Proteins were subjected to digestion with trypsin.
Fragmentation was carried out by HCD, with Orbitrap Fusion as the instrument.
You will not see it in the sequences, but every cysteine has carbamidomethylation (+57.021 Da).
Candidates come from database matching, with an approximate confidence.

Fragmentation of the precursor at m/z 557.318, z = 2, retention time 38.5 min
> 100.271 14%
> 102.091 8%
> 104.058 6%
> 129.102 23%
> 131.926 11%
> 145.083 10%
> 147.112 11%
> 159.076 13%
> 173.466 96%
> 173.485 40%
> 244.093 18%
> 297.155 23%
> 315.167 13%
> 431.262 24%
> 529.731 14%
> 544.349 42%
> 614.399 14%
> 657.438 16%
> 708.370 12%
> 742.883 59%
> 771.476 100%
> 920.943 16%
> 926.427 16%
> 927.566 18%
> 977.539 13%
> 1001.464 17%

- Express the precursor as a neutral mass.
  1112.621 Da, the result of (m/z minus 1.00728) times 2.

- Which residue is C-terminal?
  Lysine (K)

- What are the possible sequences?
  ADGVNIINIGK - secure, 99%

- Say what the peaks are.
  129.10 y1-H2O; 147.11 y1; 159.08 a2; 244.09 b3; 431.26 y4; 544.35 y5; 657.44 y6; 771.48 y7; 927.57 y9

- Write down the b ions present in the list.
  b3.